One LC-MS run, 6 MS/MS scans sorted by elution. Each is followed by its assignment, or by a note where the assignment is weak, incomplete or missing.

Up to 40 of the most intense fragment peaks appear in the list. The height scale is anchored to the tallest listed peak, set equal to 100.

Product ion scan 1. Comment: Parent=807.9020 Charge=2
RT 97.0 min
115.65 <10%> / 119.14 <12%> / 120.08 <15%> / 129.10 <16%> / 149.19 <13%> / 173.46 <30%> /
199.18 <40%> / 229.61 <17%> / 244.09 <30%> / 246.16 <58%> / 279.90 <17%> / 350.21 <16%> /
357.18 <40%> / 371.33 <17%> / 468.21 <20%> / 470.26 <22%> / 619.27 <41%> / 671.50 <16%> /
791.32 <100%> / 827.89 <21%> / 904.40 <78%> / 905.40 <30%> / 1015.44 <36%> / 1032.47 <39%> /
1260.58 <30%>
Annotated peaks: y2 (246.16), y5 (619.27), y7 (791.32), y8 (904.40), y9 (1032.47), y11 (1260.58), b4 (470.26), y9-NH3 (1015.44), a2 (199.18), internal QD (244.09), internal LQD (357.18)
Peptide matches: {"LLQDLQLGDEEDAR": "99%"}
Species: Homo sapiens

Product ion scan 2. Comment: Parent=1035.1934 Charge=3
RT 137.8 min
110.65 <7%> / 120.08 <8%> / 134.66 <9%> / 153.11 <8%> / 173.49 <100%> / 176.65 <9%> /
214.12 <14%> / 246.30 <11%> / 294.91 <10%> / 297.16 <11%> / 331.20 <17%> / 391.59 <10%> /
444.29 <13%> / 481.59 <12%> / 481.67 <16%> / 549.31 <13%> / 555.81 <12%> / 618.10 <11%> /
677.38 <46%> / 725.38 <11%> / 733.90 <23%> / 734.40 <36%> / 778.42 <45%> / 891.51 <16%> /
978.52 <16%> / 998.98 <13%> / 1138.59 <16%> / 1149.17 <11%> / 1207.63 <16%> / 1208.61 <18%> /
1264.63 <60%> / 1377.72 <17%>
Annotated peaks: y4 (549.31), y6 (677.38), y7 (778.42), y8 (891.51), y9 (978.52), y12 (1207.63), y13 (1264.63), y14 (1377.72), b3 (214.12), b11 (1138.59), b14++ (733.90), b14-NH3++ (725.38), F immonium (120.08), b14++ iso1 (734.40)
Peptide matches: {"AAAYNLVQHGITNLC(cm)VIGGDGSLTGANIFR": "90%"}
Species: Homo sapiens

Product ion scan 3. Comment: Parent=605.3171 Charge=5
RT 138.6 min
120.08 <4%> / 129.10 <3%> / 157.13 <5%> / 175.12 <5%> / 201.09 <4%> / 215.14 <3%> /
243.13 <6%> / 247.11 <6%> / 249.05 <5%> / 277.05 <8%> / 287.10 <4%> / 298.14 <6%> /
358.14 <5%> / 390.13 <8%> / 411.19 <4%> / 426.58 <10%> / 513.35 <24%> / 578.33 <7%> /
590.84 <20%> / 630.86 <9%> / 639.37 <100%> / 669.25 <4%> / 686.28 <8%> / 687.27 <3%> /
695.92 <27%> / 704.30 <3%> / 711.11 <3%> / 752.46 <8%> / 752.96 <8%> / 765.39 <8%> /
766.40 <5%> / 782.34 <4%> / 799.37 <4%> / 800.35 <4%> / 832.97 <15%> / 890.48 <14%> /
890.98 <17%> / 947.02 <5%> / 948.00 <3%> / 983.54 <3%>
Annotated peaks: y1 (175.12), y4 (513.35), y10++ (590.84), y11++ (639.37), y11+++ (426.58), y12++ (695.92), y13++ (752.46), y14++ (832.97), y15++ (890.48), y16++ (947.02), b3 (287.10), b4 (358.14), y11-NH3++ (630.86), b8-H2O (686.28), b9-H2O (799.37), b9-NH3 (800.35), internal EA (201.09), internal TL (215.14), internal LE (243.13), internal DC(cm)-CO (249.05), internal DC(cm) (277.05), internal LDC(cm) (390.13), y13++ iso1 (752.96), y15++ iso1 (890.98)
Peptide matches: {"DGNASGTTLLEALDC(cm)ILPPTRPTDKPLR": "90%"}

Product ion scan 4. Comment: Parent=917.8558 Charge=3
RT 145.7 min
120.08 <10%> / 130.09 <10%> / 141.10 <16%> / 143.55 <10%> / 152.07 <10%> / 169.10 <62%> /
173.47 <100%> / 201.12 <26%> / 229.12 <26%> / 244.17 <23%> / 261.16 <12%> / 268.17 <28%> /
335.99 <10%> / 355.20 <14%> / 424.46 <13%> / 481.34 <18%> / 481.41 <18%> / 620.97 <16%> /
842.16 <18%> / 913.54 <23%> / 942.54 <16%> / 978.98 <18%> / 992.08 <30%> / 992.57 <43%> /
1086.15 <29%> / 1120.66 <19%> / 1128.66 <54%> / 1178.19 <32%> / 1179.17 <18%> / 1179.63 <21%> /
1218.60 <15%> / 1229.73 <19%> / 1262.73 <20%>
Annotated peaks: y2 (244.17), y9 (913.54), y11 (1128.66), y12 (1229.73), y18++ (942.54), y19++ (992.08), y23++ (1178.19), b2 (229.12), y1-NH3 (130.09), a2 (201.12), internal PAV (268.17), internal PAVS (355.20)
Peptide matches: {"VEPAVSSVVNSIQVLTSKAAILETAPK": "90%"}
Species: Homo sapiens

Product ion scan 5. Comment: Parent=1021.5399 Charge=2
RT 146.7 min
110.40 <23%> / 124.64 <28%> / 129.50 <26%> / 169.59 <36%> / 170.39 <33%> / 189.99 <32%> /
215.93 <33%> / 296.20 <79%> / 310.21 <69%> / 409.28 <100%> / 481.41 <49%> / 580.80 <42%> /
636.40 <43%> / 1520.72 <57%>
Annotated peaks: y14 (1520.72), b3 (310.21), b4 (409.28), b7 (636.40), internal PVV (296.20)
Peptide matches: {"LPVVIGGLLDVDC(cm)SEDVIK": "60%", "another sequence or form": "40%"}

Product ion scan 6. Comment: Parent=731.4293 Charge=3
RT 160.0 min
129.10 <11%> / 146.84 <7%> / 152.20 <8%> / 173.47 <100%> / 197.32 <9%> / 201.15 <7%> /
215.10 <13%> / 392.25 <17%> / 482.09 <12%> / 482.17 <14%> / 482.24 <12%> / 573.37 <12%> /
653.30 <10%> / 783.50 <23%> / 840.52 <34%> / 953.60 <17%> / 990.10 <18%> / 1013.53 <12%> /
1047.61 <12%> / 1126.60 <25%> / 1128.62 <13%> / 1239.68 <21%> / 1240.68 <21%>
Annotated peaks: y7 (783.50), y7++ (392.25), y8 (840.52), y9 (953.60), b2 (215.10), b10 (1126.60), b11 (1239.68), y1-H2O (129.10)
Peptide matches: {"VDC(cm)TALRPVLILGPLLDVVK": "90%"}
Species: Homo sapiens

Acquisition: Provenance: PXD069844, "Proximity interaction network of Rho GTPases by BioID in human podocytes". This sample is of Homo sapiens origin. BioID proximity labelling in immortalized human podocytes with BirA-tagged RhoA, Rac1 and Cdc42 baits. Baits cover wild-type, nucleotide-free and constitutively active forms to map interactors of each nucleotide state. Conditions of this sample: material: immortalized podocytes, streptavidin pulldown. Peptides were produced with trypsin as the protease. The instrument in this experiment was Orbitrap Fusion.